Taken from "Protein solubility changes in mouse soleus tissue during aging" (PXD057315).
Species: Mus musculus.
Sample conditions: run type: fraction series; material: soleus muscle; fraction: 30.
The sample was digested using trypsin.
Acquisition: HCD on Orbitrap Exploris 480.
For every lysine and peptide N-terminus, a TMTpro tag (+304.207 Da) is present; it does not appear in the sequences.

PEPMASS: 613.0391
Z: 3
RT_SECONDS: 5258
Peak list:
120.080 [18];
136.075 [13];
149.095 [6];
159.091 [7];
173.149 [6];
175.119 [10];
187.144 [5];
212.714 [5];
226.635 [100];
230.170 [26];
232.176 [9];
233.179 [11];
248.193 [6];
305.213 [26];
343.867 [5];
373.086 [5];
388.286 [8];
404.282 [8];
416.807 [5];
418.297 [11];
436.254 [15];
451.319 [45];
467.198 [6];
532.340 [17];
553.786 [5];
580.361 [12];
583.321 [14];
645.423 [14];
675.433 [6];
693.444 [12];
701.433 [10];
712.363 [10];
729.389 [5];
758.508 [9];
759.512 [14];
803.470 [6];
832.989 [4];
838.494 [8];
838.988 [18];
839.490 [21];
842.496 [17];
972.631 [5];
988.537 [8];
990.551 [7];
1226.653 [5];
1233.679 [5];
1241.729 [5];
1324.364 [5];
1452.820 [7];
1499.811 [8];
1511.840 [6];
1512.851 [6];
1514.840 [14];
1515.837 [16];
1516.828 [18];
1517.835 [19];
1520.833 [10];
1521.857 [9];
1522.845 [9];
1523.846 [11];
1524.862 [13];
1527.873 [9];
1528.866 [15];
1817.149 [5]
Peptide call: MFEKLEK 98%
Modified residues: only the fixed ones; Elemental formula: C66[13C]21H144N12[15N]6O21S; Calculated mass: 1836.1001 Da; Error: -2.5 ppm; Cleavages seen: 6 of 6; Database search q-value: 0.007; Protein match: Trifunctional enzyme subunit alpha, mitochondrial (Hadha, Q8BMS1); Protein positions: 126-132; Precursor neutral mass: 1836.095 Da
What each peak is:
120.080: imm F
305.213: tag ion
436.254: b1
451.319: y1
580.361: y2
583.321: b2
675.433: y3-H2O
693.444: y3
701.433: y6²⁺
712.363: b3